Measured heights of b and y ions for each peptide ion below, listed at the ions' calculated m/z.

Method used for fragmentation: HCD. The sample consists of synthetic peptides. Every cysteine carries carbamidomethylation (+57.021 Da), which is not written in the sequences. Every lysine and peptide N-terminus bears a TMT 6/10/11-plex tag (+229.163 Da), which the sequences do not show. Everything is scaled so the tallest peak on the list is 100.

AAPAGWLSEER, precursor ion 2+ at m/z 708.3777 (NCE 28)
#1 175.119=44 y1
#2 301.207=55 b1
#3 304.162=73 y2
#4 372.244=100 b2
#5 433.204=2 y3
#6 469.297=3 b3
#7 520.236=3 y4
#8 540.334=8 b4
#9 558.278=3 y10++
#10 597.356=9 b5
#11 633.320=5 y5
#12 783.435=19 b6
#13 819.400=3 y6
#14 876.421=4 y7
#15 896.519=16 b7
#16 947.458=3 y8
#17 983.551=6 b8
#18 1044.511=64 y9
#19 1112.594=30 b9
#20 1115.548=25 y10
#21 1241.636=18 b10

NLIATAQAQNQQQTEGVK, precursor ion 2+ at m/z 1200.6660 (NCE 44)
#1 344.213=100 b1
#2 376.276=27 y1
#3 457.297=73 b2
#4 475.344=5 y2
#5 532.366=17 y3
#6 570.381=43 b3
#7 641.418=24 b4
#8 661.408=6 y4
#9 742.466=16 b5
#10 762.456=5 y5
#11 813.503=7 b6
#12 890.514=2 y6
#13 941.562=6 b7
#14 1012.599=3 b8
#15 1018.573=1 y7

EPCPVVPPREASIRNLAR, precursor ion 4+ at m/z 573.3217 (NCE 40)
#1 175.119=42 y1
#2 246.156=6 y2
#3 359.213=47 b1
#4 371.738=2 y6++
#5 428.249=1 y11+++
#6 450.772=13 y8++
#7 456.266=13 b2
#8 460.600=15 y12+++
#9 473.283=39 y4
#10 493.623=4 y13+++
#11 515.294=3 y9++
#12 558.997=12 y15+++
#13 593.344=2 y10++
#14 606.668=8 b14+++
#15 612.340=30 y16+++
#16 616.296=100 b3
#17 631.350=1 b9++
#18 641.871=3 y11++
#19 644.682=26 b15+++
#20 682.377=55 b16+++
#21 690.397=25 y12++
#22 706.056=3 b17+++
#23 713.349=3 b4
#24 739.931=6 y13++
#25 774.906=5 b12++
#26 789.465=4 y14++
#27 812.417=26 b5
#28 831.448=3 b13++
#29 837.992=32 y15++
#30 909.498=4 b14++
#31 911.486=8 b6
#32 918.007=5 y16++
#33 966.520=6 b15++

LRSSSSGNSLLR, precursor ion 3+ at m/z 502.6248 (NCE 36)
#1 175.119=100 y1
#2 250.181=6 b2++
#3 288.203=15 y2
#4 293.697=5 b3++
#5 343.254=7 b1
#6 401.287=7 y3
#7 424.245=4 b6++
#8 452.756=4 b7++
#9 488.319=14 y4
#10 509.778=22 b8++
#11 553.294=67 b9++
#12 582.310=10 y11++
#13 602.362=14 y5
#14 609.836=31 b10++
#15 659.383=25 y6
#16 666.378=22 b11++
#17 746.416=16 y7
#18 760.451=6 b5
#19 833.448=9 y8
#20 920.480=7 y9
#21 1007.512=7 y10
#22 1105.580=9 b9

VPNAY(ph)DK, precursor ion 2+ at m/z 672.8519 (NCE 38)
#1 329.239=100 b1
#2 376.276=56 y1
#3 426.291=2 b2
#4 491.303=10 y2
#5 508.736=17 y6++
#6 540.334=5 b3
#7 611.371=4 b4
#8 734.332=6 y3
#9 805.369=9 y4
#10 854.401=2 b5
#11 919.412=7 y5
#12 969.428=5 b6
#13 1016.465=56 y6

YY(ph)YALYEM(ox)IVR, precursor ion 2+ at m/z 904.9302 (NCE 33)
#1 175.119=90 y1
#2 274.187=19 y2
#3 387.271=16 y3
#4 393.234=54 b1
#5 534.307=20 y4
#6 636.263=29 b2
#7 663.349=7 y5
#8 799.327=28 b3
#9 826.413=15 y6
#10 870.364=61 b4
#11 939.497=8 y7
#12 983.448=100 b5
#13 1010.534=9 y8
#14 1146.511=30 b6
#15 1173.597=7 y9
#16 1275.554=42 b7
#17 1416.627=8 y10
#18 1422.589=5 b8
#19 1535.673=3 b9
#20 1634.741=8 b10

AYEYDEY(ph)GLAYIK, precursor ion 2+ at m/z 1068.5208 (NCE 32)
#1 301.207=36 b1
#2 376.276=100 y1
#3 464.271=31 b2
#4 489.360=44 y2
#5 593.313=47 b3
#6 652.423=37 y3
#7 723.460=23 y4
#8 756.377=22 b4
#9 836.544=5 y5
#10 871.404=51 b5
#11 893.566=17 y6
#12 1000.446=18 b6
#13 1136.595=9 y7
#14 1243.476=8 b7
#15 1265.638=12 y8
#16 1300.497=6 b8
#17 1380.665=13 y9
#18 1413.581=12 b9
#19 1484.618=15 b10
#20 1543.728=13 y10
#21 1647.682=11 b11
#22 1760.766=11 b12
#23 1835.834=5 y12

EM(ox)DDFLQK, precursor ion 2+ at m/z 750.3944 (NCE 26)
#1 359.213=27 b1
#2 376.276=40 y1
#3 504.334=28 y2
#4 506.248=7 b2
#5 617.418=14 y3
#6 621.275=75 b3
#7 736.302=92 b4
#8 764.487=100 y4
#9 879.514=67 y5
#10 883.370=6 b5
#11 994.541=11 y6
#12 996.455=15 b6
#13 1124.513=19 b7
#14 1141.576=15 y7

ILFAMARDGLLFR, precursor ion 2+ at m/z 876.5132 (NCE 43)
#1 175.119=51 y1
#2 322.187=6 y2
#3 343.254=100 b1
#4 435.271=5 y3
#5 456.338=35 b2
#6 548.355=4 y4
#7 603.407=27 b3
#8 605.377=66 y5
#9 674.444=26 b4
#10 715.923=5 b11++
#11 720.404=11 y6
#12 789.457=6 b12++
#13 805.484=12 b5
#14 876.505=48 y7
#15 1147.650=8 b8

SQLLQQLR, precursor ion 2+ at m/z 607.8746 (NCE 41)
#1 175.119=100 y1
#2 288.203=8 y2
#3 317.202=17 b1
#4 416.262=6 y3
#5 445.261=42 b2
#6 544.320=8 y4
#7 558.345=69 b3
#8 657.404=10 y5
#9 671.429=48 b4
#10 770.488=10 y6
#11 799.488=27 b5
#12 898.547=8 y7
#13 927.546=12 b6
#14 1040.630=8 b7

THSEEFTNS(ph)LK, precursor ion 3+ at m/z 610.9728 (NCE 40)
#1 234.642=24 b2++
#2 278.158=28 b3++
#3 328.683=14 y3++
#4 331.218=18 b1
#5 342.679=44 b4++
#6 376.276=100 y1
#7 407.201=62 b5++
#8 468.277=38 b2
#9 480.735=8 b6++
#10 489.360=31 y2
#11 555.309=19 b3
#12 656.358=11 y3
#13 684.351=29 b4
#14 813.394=28 b5
#15 960.462=6 b6